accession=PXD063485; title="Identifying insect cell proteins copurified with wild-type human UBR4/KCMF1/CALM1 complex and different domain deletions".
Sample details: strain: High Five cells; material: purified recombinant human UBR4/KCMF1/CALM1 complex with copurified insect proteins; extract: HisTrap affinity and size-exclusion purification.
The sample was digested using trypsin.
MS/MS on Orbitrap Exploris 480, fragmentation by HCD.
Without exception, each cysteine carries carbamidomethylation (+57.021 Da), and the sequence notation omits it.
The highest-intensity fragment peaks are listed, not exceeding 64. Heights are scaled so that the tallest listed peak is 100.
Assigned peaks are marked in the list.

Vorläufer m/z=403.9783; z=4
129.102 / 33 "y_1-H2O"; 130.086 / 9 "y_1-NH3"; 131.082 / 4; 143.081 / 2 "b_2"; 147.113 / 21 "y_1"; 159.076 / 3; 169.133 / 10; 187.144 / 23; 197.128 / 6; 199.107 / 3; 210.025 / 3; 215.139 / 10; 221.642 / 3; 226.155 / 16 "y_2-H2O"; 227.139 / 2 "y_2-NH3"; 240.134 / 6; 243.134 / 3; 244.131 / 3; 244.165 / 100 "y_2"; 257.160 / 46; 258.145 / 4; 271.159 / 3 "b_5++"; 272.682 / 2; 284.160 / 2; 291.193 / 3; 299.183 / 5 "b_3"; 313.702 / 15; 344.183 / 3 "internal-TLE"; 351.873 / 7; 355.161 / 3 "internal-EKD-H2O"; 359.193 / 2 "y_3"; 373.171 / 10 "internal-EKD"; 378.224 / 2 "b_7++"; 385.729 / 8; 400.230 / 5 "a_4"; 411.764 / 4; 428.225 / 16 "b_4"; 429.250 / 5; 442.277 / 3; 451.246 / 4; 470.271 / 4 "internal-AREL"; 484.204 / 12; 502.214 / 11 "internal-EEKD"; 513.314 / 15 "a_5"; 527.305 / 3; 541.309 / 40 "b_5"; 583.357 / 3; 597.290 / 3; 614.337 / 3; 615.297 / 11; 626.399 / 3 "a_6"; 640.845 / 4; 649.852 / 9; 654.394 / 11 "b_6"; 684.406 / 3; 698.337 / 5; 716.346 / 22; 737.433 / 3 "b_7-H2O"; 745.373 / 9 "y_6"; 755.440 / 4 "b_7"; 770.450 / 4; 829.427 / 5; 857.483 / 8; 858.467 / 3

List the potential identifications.
AARELLTLEEKDPK (prob. 0.99)

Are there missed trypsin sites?
2 missed: after R3 and K11.

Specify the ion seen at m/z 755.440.
mz=755.440; ion=b_7; description=the first 7 residues (AARELLT), charge 1+

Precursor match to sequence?
The theoretical m/z is 403.9781, which gives an error of +0.6 ppm.

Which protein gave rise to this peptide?
Small ribosomal subunit protein uS4 (LOC113502023, A0A7E5WFJ6), residues 57 to 70.